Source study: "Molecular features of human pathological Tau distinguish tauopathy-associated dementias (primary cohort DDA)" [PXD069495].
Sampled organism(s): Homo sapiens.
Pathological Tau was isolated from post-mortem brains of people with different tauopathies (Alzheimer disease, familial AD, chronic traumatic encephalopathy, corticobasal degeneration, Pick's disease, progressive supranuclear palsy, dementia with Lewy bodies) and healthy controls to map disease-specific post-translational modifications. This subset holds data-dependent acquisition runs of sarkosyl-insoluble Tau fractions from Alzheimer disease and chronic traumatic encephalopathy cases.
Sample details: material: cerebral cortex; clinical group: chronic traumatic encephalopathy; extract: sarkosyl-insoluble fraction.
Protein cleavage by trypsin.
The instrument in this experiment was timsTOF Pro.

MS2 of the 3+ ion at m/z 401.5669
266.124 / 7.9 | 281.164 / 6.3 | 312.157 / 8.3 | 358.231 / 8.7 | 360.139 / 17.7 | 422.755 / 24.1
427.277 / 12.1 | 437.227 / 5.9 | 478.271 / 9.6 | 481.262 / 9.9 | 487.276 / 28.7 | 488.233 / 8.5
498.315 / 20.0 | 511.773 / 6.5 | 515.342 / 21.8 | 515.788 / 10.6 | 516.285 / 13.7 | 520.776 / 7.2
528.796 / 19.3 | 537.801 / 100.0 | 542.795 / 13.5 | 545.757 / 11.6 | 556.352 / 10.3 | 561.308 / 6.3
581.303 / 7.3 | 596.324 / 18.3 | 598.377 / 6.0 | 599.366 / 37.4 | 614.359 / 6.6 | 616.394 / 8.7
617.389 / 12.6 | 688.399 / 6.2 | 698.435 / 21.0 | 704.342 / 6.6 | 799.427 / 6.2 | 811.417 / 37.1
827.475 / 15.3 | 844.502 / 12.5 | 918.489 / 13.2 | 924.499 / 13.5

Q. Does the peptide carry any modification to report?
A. Nope.

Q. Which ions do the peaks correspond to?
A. y4 at 515.342, y5 at 616.394, y6++ at 358.231, y7 at 844.502, y7++ at 422.755, y8++ at 487.276, y9++ at 537.801, b4 at 488.233, y3-NH3 at 427.277, y4-NH3 at 498.315, y5-H2O at 598.377, y5-NH3 at 599.366, y6-NH3 at 698.435, y7-NH3 at 827.475, y8-H2O++ at 478.271, y9-H2O++ at 528.796, int. TEE at 360.139

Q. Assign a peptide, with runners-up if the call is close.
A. KTEEVTALRR, 0.99

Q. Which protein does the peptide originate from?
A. Kinesin-like protein KIF21A (KIF21A, Q7Z4S6), residues 826 to 835.

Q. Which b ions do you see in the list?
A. b4.

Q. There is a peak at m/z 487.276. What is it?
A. The signal at m/z 487.276 corresponds to y8++, namely the last 8 residues (EEVTALRR), charge 2+.

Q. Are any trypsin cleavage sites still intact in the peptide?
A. The enzyme failed to cut after K1 and R9, giving a count of 2.